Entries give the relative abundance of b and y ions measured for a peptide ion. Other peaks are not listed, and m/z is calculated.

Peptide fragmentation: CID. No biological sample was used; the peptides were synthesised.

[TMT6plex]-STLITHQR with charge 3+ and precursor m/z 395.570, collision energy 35
175.119	11	y1
220.622	19	y3++
271.146	31	y4++
303.178	22	y2
317.202	12	b1
327.688	30	y5++
384.230	31	y6++
418.250	19	b2
434.754	2	y7++
440.236	46	y3
441.766	20	b6++
505.795	9	b7++
531.334	100	b3
541.284	99	y4
644.418	33	b4
654.368	13	y5
745.466	7	b5

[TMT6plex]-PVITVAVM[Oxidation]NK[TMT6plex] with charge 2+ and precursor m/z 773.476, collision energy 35
327.223	1	b1
376.276	29	y1
426.291	85	b2
490.319	33	y2
539.375	100	b3
637.354	29	y3
640.423	68	b4
736.422	34	y4
739.492	86	b5
807.460	72	y5
810.529	89	b6
906.528	33	y6
909.597	78	b7
1007.576	76	y7
1056.632	56	b8
1120.660	38	y8
1170.675	10	b9
1219.728	5	y9

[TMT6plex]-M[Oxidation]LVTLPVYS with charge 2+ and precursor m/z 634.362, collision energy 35
269.113	16	y2
465.234	75	y4
490.290	1	b2
578.318	16	y5
589.358	8	b3
679.366	5	y6
690.406	6	b4
803.490	100	b5
999.611	45	b7

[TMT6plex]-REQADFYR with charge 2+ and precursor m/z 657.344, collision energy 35
338.182	1	y2
386.271	5	b1
415.222	16	b5++
485.251	100	y3
488.756	4	b6++
515.314	6	b2
570.288	12	b7++
600.278	5	y4
671.315	2	y5
714.410	3	b4
799.373	7	y6
829.437	100	b5
928.416	9	y7
976.505	3	b6
1139.568	12	b7

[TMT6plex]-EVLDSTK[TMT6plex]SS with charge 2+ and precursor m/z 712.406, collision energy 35
359.213	40	b1
458.281	30	b2
483.769	1	y7++
550.340	9	y3
571.365	24	b3
616.369	46	b7++
651.387	19	y4
659.885	98	b8++
686.392	100	b4
738.419	97	y5
773.424	5	b5
853.446	27	y6
874.472	4	b6
966.531	35	y7
1065.599	39	y8
1231.730	1	b7

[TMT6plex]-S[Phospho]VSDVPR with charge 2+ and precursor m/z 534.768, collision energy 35
175.119	3	y1
272.172	6	y2
371.240	30	y3
397.169	2	b1
486.267	100	y4
573.299	2	y5
672.367	3	y6
698.296	14	b4
797.364	5	b5

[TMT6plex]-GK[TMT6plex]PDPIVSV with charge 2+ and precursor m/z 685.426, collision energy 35
428.768	100	b4++
477.295	2	b5++
514.324	7	y5
533.837	16	b6++
583.371	28	b7++
626.887	11	b8++
629.350	1	y6
644.450	3	b2
856.529	16	b4
1066.666	1	b6

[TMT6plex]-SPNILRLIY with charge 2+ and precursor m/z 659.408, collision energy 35
295.165	2	y2
317.202	23	b1
414.255	3	b2
455.787	61	b6++
512.329	39	b7++
528.298	18	b3
564.350	5	y4
568.871	100	b8++
641.382	36	b4
677.434	4	y5
754.466	10	b5
790.519	3	y6
904.561	2	y7
910.567	1	b6
1001.614	61	y8
1023.651	2	b7
1136.735	2	b8

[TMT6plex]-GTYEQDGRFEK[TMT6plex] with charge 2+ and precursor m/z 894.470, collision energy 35
376.276	9	y1
388.239	1	b2
433.258	4	y5++
505.318	4	y2
551.303	3	b3
554.801	10	y7++
568.780	4	b8++
619.322	3	y8++
652.387	9	y3
680.345	14	b4
706.836	15	b10++
751.378	3	y10++
808.488	14	y4
865.509	100	y5
923.431	67	b6
980.536	4	y6
1108.595	10	y7
1136.553	6	b8
1237.637	3	y8
1400.701	4	y9
1412.664	12	b10
1501.748	3	y10

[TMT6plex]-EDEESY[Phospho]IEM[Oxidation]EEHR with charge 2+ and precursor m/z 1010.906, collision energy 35
312.178	19	y2
359.213	21	b1
423.674	3	y6++
441.220	16	y3
474.240	100	b2
480.216	2	y7++
570.263	13	y4
601.731	5	y8++
603.282	32	b3
645.247	5	y9++
709.768	6	y10++
717.298	27	y5
732.325	40	b4
774.290	8	y11++
819.357	15	b5
831.803	2	y12++
846.341	22	y6
923.850	21	b12++
959.425	15	y7
1062.387	9	b6
1175.471	15	b7
1202.455	7	y8
1289.487	24	y9
1304.513	38	b8
1418.529	8	y10
1451.549	10	b9
1547.572	34	y11
1580.591	16	b10
1662.599	11	y12
1709.634	26	b11
1846.693	21	b12

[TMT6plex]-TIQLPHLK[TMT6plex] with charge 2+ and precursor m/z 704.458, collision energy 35
331.218	15	b1
362.239	2	y4++
376.276	34	y1
444.302	13	b2
460.282	2	b6++
482.811	1	y6++
489.360	33	y2
539.353	4	y7++
572.361	60	b3
626.419	26	y3
685.445	74	b4
723.471	100	y4
782.497	3	b5
836.556	16	y5
919.556	23	b6
964.614	13	y6
1032.640	15	b7
1077.698	10	y7

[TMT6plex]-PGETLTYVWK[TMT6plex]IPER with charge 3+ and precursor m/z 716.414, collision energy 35
304.162	1	y2
384.244	15	b2
401.214	23	y3
436.282	3	y5++
513.287	17	b3
514.298	20	y4
529.321	18	y6++
578.856	15	y7++
614.335	15	b4
660.387	10	y8++
710.911	2	y9++
727.419	10	b5
767.453	12	y10++
817.977	100	y11++
828.466	13	b6
871.556	16	y5
874.013	99	b11++
882.498	7	y12++
911.009	15	y13++
922.540	4	b12++
987.061	80	b13++
991.530	15	b7
1057.636	22	y6
1090.598	21	b8
1156.704	7	y7
1276.677	10	b9
1319.767	3	y8
1420.815	2	y9
1634.947	1	y11

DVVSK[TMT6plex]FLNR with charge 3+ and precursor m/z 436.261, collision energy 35
175.119	8	y1
215.103	32	b2
289.162	7	y2
314.171	15	b3
379.734	21	b5++
401.203	5	b4
402.246	17	y3
453.268	21	b6++
497.306	68	y6++
509.810	8	b7++
546.840	100	y7++
549.314	59	y4
566.832	6	b8++

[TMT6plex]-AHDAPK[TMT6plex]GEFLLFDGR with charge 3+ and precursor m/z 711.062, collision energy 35
232.140	14	y2
301.207	3	b1
438.266	3	b2
539.824	3	b6++
553.293	46	b3
568.335	1	b7++
624.330	5	b4
632.856	8	b8++
720.404	1	y6
754.427	12	y11++
762.932	11	b10++
789.946	87	y12++
819.474	9	b11++
847.459	5	y13++
867.472	4	y7
893.009	4	b12++
915.989	9	y14++
950.522	100	b13++
979.033	6	b14++
1053.536	2	y9